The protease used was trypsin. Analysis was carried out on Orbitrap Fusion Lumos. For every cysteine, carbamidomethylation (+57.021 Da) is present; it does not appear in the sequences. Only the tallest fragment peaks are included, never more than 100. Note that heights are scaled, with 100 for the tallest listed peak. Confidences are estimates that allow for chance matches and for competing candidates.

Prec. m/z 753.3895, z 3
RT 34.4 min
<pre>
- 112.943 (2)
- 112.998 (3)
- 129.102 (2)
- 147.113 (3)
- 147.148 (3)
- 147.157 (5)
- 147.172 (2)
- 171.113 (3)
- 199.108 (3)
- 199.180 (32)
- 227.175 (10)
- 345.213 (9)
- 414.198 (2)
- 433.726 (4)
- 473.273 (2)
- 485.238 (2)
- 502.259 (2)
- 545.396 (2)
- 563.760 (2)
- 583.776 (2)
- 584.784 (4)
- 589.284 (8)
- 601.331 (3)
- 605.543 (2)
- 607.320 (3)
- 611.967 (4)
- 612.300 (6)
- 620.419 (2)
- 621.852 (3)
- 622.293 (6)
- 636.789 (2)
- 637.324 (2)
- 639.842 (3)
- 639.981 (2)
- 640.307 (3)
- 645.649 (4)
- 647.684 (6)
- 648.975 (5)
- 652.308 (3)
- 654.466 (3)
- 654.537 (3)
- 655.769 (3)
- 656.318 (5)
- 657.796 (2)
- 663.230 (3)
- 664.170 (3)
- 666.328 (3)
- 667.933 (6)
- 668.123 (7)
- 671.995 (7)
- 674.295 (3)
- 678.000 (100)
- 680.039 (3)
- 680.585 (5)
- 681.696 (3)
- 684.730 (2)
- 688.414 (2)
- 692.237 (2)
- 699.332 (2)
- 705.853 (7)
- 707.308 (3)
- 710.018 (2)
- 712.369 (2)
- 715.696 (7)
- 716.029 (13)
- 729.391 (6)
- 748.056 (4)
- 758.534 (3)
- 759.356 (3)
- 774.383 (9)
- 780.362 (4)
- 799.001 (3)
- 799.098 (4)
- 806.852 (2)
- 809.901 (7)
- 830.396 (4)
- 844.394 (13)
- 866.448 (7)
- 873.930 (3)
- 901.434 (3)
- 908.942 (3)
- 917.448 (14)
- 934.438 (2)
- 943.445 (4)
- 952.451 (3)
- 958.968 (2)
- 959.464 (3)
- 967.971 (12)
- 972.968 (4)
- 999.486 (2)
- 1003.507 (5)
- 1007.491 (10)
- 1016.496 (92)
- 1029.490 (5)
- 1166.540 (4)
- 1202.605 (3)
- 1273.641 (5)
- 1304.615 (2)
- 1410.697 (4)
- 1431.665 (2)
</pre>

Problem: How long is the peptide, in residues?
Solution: The peptide is 20 residues long.

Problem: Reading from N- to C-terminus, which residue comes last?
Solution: Lysine, i.e. K.

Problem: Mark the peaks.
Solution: 147.113 y1 +K, 345.213 y3 +PT, 473.273 y4 +Q, 601.331 y5 +Q, 729.391 y6 +Q, 866.448 y7 +H, 433.726 y7^2, 1003.507 y8 +H, 502.259 y8^2, 1202.605 y10 +AQ, 1273.641 y11 +A, 637.324 y11^2, 1410.697 y12 +H, 705.853 y12^2, 774.383 y13^2 +H, 809.901 y14^2 +A, 873.930 y15^2 +Q, 917.448 y16^2 +S, 967.971 y17^2 +T, 645.649 y17^3, 1016.496 y18^2 +P, 678.000 y18^3, 715.696 y19^3 +L, 227.175 b2 +IL, 129.102 y1-H2O, 712.369 y6-NH3, 908.942 y16-NH3^2, 958.968 y17-H2O^2, 959.464 y17-NH3^2, 1007.491 y18-H2O^2, 199.180 a2, 171.113 PT-CO internal, 199.108 PT internal, 414.198 PTSQ internal, 485.238 PTSQA internal, 622.293 PTSQAH internal, 716.029 y19^3 M+1

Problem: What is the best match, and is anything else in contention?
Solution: ILPTSQAHHAAQHHQQQPTK
Confidence: 99%